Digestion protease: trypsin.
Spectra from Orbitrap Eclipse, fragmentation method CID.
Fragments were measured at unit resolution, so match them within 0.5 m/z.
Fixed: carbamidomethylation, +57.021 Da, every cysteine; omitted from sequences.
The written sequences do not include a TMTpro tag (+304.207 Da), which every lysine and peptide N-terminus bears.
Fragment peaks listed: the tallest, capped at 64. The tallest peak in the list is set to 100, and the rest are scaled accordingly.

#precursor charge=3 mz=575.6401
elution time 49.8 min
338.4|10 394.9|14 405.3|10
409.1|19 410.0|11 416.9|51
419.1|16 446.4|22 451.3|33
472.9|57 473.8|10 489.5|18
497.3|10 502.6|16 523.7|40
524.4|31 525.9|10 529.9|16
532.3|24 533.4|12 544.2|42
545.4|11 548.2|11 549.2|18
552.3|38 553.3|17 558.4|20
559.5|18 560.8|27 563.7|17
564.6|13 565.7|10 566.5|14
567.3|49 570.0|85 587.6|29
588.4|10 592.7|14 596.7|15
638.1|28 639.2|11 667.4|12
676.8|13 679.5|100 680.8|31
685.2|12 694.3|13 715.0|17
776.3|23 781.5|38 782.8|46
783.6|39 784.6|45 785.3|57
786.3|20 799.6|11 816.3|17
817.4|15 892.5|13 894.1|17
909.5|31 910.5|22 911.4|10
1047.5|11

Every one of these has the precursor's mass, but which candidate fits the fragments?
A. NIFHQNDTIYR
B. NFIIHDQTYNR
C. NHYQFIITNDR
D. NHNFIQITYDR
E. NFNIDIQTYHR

A - NIFHQNDTIYR. The matched b and y ions number 18 for A, 7 for B, 2 for C, 6 for D and 7 for E.

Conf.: very high
Peak assignments: 679.5 (b(3)) | 570.0 (p-H2O^3) | 472.9 (b(5)^2) | 523.7 (y(8)^2) | 781.5 (y(6)) | 552.3 (y(4)) | 451.3 (y(3)) | 909.5 (y(7)) | 587.6 (b(7)^2) | 638.1 (b(8)^2) | 910.5 (y(7)+i) | 553.3 (y(4)+i) | 529.9 (b(6)^2) | 667.4 (y(5)) | 338.4 (y(2))